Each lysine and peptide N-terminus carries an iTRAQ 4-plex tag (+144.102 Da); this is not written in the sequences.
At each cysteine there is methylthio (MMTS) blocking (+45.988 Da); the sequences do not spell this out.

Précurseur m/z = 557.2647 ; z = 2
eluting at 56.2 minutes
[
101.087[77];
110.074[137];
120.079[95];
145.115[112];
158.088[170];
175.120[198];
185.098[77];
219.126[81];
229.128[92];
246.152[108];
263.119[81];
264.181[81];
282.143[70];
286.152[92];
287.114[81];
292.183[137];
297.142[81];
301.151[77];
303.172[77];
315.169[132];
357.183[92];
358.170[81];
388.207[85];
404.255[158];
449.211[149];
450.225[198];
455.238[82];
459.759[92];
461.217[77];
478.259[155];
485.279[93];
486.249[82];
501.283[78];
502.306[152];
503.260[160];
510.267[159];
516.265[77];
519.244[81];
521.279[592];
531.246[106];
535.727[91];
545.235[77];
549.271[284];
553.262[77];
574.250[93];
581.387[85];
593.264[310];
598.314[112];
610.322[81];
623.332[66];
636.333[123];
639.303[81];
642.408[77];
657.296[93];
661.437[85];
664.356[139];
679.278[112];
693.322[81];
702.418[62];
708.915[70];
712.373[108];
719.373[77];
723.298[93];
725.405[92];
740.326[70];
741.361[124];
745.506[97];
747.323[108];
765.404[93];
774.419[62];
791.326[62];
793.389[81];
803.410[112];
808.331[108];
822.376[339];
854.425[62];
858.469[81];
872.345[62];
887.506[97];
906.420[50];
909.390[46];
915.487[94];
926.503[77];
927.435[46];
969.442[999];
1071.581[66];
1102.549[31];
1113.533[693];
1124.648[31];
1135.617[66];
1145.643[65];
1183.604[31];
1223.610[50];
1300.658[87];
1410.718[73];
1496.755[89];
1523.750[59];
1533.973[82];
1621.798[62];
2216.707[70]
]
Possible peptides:
  FGEDFAGAR, confident
Elemental formula: C47[13C]3H72N13[15N]O15
Calculated monoisotopic mass: 1112.5373 Da
Error: -20.1 ppm
Share of listed intensity explained: 28%
Bond coverage: 6 of 8
Protein match: DNA 3'-5' helicase (uvrD, B7JAK5)
Location: 261-269
Observed mass: 1112.515 Da
Residues whose order the peaks leave open: G2-D4
Fragment matches: y1+ at 175.120, y2+ at 246.152, y3+ at 303.172, y5+ at 521.279, y8+ at 822.376, b1+ at 292.183, b4+ at 593.264, b5+ at 740.326, y1-NH3+ at 158.088, y2-NH3+ at 229.128, y3-NH3+ at 286.152, y4-NH3+ at 357.183, y7-H2O+ at 747.323, a1+ at 264.181, precursor+ at 1113.533, immonium F at 120.079

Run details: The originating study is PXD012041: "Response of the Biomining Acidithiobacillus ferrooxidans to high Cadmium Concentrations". Species: Acidithiobacillus ferrooxidans ATCC 53993. Experimental condition: strain: ATCC 53993; material: cells; itraq mix: control (114), adapted to 100 mM CdSO4 (115), 60 min shock in 75 mM CdSO4 (116). The protease used was trypsin. For these measurements the instrument was TripleTOF 5600.